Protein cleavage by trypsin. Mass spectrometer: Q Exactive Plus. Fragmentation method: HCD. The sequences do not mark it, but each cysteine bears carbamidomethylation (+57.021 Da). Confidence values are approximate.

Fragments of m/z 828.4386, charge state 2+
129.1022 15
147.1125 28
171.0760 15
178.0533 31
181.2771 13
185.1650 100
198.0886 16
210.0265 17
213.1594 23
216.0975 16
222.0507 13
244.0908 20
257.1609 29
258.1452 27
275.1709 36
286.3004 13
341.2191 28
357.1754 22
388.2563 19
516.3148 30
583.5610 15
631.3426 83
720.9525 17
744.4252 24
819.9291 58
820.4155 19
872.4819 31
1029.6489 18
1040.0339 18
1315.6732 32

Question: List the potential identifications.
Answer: LVQSNNQQIDQLQK [0.99]

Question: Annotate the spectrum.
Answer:
a2 185.1650
y5 631.3426
p-NH3²⁺ 819.9291
y2 275.1709
y11 1315.6732
y7 872.4819
y4 516.3148
y2-H2O 257.1609
b3 341.2191
y1 147.1125
y2-NH3 258.1452
y6 744.4252
b2 213.1594
internal QID 357.1754
internal DQ 244.0908
y3 388.2563
internal QS-H2O 198.0886
internal QS 216.0975
y1-H2O 129.1022

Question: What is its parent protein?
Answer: FK506-binding protein 5 (fkbp5, Q54G21), residues 876 to 889.

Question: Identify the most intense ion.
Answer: m/z 185.1650: a2, the first 2 residues (LV), charge 1+, minus CO.